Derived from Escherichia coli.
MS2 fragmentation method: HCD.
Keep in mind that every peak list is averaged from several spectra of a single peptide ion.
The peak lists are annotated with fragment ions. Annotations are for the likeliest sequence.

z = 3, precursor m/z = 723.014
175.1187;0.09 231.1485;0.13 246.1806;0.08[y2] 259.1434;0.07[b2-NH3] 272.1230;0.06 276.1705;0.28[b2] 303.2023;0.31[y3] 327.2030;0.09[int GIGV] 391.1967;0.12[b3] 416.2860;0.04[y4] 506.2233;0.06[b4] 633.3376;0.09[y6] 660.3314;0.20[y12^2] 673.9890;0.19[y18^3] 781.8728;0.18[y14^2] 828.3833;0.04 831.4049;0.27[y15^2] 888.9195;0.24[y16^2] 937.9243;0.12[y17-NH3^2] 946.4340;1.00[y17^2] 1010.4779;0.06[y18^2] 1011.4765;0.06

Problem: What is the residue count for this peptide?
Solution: A total of 19 residues.

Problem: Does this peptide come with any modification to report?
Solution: Yes, the peptide carries carbamidomethylation on C14.

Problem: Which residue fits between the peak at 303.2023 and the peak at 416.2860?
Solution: A gap of 113.0837 fits leucine or isoleucine (L/I), residue mass 113.0841.

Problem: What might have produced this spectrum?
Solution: FKDDVNEVRNGMEC(cam)GIGVK
Assignment confidence: almost certain, 99%